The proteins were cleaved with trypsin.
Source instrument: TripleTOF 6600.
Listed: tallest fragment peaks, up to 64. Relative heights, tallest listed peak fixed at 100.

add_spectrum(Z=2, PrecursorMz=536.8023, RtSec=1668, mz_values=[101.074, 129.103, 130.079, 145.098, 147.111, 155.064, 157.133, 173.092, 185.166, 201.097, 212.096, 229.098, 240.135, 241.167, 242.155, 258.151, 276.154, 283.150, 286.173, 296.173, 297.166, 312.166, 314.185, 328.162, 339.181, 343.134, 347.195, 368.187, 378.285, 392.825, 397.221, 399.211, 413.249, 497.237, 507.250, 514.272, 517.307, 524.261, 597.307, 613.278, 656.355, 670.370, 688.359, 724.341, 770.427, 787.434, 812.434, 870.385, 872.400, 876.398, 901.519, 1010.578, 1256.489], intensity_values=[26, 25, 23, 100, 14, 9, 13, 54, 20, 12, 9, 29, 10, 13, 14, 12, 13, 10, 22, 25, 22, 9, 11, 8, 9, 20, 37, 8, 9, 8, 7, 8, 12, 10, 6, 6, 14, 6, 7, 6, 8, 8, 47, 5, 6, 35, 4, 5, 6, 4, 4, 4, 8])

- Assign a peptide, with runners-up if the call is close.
  TAIVGNGIAEK
Probability: 99%
Also possible: none

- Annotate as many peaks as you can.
  129.103: y1-H2O | 145.098: a2 | 147.111: y1 | 173.092: b2 | 276.154: y2 | 286.173: b3 | 328.162: internal-VGNG | 347.195: y3 | 517.307: y5 | 688.359: y7 | 787.434: y8

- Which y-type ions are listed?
  y1, y2, y3, y5, y7 and y8.

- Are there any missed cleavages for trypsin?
  Zero.